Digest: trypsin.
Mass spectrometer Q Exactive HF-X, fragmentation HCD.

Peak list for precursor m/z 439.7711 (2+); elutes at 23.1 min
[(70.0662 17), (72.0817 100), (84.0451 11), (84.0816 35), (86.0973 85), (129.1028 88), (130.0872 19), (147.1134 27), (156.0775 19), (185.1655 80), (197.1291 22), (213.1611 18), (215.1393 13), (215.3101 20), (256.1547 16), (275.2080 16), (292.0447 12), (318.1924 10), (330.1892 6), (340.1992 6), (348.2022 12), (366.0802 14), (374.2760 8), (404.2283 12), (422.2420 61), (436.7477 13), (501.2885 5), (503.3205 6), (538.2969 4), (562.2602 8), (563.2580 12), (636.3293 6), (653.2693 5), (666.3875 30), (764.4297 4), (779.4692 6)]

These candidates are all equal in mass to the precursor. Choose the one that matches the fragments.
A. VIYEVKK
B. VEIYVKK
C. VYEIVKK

A, which is VIYEVKK. The matched b and y ions number 7 for A, 4 for B and 4 for C.

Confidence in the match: 0.99
Peak identities:
72.0817,immonium V
84.0451,immonium E-H2O
84.0816,immonium K-NH3
86.0973,immonium L/I
129.1028,y1-H2O
130.0872,y1-NH3
147.1134,y1
185.1655,a2
213.1611,b2
275.2080,y2
374.2760,y3
503.3205,y4
666.3875,y5
779.4692,y6